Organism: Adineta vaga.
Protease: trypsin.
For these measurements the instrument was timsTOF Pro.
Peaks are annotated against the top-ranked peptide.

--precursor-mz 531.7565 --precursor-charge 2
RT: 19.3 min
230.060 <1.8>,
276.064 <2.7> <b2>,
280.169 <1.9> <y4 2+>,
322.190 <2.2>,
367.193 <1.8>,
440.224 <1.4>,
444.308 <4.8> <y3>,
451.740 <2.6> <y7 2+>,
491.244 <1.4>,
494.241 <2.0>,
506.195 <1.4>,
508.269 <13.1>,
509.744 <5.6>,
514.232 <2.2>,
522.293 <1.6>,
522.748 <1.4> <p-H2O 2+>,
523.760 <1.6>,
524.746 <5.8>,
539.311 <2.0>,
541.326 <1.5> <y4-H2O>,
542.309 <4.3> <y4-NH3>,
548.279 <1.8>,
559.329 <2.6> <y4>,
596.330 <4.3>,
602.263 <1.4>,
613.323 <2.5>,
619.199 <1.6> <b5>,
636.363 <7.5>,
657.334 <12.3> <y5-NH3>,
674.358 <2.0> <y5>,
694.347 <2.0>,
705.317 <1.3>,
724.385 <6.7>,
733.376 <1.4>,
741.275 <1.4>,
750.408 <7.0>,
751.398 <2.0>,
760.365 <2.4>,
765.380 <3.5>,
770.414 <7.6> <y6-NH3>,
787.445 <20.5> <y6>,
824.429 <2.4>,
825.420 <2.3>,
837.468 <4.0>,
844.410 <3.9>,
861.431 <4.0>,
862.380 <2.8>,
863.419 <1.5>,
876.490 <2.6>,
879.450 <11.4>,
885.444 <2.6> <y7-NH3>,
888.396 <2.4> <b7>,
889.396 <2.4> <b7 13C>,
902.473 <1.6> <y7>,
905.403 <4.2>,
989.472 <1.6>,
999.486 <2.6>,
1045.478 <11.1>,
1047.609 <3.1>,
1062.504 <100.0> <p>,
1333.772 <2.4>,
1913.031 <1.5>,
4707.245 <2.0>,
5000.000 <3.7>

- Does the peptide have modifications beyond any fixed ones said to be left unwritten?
  Yes, this peptide has carbamidomethylation on C1.

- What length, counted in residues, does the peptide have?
  A total of 8 residues.

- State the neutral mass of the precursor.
  Subtract 1.00728 from the m/z and multiply the result by 2: 1061.498 Da.

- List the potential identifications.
  #1 C[+57.0215]DLDDLRR | very high, 99%

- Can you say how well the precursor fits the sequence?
  The calculated m/z is 531.7535, so the error is +5.7 ppm.

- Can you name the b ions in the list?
  b2, b5 and b7.